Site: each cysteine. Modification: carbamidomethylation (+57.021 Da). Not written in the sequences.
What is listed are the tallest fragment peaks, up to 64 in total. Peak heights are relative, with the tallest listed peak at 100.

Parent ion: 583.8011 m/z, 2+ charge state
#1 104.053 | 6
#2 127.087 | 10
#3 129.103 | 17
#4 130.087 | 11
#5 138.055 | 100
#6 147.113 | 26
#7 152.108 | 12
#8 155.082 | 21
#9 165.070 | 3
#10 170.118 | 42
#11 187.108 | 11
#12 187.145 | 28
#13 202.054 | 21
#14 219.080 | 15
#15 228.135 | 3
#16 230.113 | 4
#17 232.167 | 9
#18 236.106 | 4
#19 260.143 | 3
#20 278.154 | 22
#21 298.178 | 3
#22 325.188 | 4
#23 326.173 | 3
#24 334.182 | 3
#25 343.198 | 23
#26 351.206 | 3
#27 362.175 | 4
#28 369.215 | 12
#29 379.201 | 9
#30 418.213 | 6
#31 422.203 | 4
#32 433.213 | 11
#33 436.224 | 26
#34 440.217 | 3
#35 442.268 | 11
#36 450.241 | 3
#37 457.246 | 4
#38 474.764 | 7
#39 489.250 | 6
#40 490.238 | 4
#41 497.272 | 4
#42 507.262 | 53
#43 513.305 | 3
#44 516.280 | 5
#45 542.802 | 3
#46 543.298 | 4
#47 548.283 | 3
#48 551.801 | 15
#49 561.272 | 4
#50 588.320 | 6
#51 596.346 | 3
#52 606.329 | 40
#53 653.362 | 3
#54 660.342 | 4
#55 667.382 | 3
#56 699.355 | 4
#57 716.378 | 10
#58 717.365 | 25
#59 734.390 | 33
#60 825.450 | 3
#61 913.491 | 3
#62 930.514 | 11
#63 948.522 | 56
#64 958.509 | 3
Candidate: AM[Oxidation]K[hydroxyisobutyryl]QVAGTMK
Chance of being right: 0.90
Modified residues: oxidation on M2 and hydroxyisobutyrylation on K3; Monoisotopic mass: 1165.5835 Da; Precursor error: +3.5 ppm; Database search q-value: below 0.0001; Protein match: ATP synthase F(1) complex subunit alpha, mitochondrial (Atp5f1a, Q03265); Species: Mus musculus; Order taken from the database: none
Interpreted peaks:
#1 104.053 | 6 imm(M)
#2 127.087 | 10 n/a
#3 129.103 | 17 y1-H2O
#4 130.087 | 11 y1-NH3
#5 138.055 | 100 n/a
#6 147.113 | 26 y1
#7 152.108 | 12 n/a
#8 155.082 | 21 b2-CH4SO
#9 165.070 | 3 n/a
#10 170.118 | 42 n/a
#11 187.108 | 11 n/a
#12 187.145 | 28 n/a
#13 202.054 | 21 n/a
#14 219.080 | 15 b2
#15 228.135 | 3 internal QV
#16 230.113 | 4 internal AGT
#17 232.167 | 9 n/a
#18 236.106 | 4 n/a
#19 260.143 | 3 y2-H2O
#20 278.154 | 22 y2
#21 298.178 | 3 n/a
#22 325.188 | 4 n/a
#23 326.173 | 3 n/a
#24 334.182 | 3 n/a
#25 343.198 | 23 internal K[hydroxyisobutyryl]Q
#26 351.206 | 3 n/a
#27 362.175 | 4 y3-NH3
#28 369.215 | 12 b3-CH4SO
#29 379.201 | 9 y3
#30 418.213 | 6 y4-H2O
#31 422.203 | 4 n/a
#32 433.213 | 11 b3
#33 436.224 | 26 y4
#34 440.217 | 3 n/a
#35 442.268 | 11 internal K[hydroxyisobutyryl]QV
#36 450.241 | 3 n/a
#37 457.246 | 4 n/a
#38 474.764 | 7 y8(2+)
#39 489.250 | 6 y5-H2O
#40 490.238 | 4 y5-NH3
#41 497.272 | 4 b4-CH4SO
#42 507.262 | 53 y5
#43 513.305 | 3 internal K[hydroxyisobutyryl]QVA
#44 516.280 | 5 y9-CH4SO(2+)
#45 542.802 | 3 n/a
#46 543.298 | 4 n/a
#47 548.283 | 3 y9(2+)
#48 551.801 | 15 parent-CH4SO(2+)
#49 561.272 | 4 b4
#50 588.320 | 6 y6-H2O
#51 596.346 | 3 b5-CH4SO
#52 606.329 | 40 y6
#53 653.362 | 3 n/a
#54 660.342 | 4 b5
#55 667.382 | 3 b6-CH4SO
#56 699.355 | 4 n/a
#57 716.378 | 10 y7-H2O
#58 717.365 | 25 y7-NH3
#59 734.390 | 33 y7
#60 825.450 | 3 b8-CH4SO
#61 913.491 | 3 n/a
#62 930.514 | 11 y8-H2O
#63 948.522 | 56 y8
#64 958.509 | 3 n/a

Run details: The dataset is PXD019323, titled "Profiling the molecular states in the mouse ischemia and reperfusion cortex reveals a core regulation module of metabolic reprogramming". This one is from Mus musculus. The proteins underwent trypsin digestion. Acquisition: HCD on Q Exactive Plus.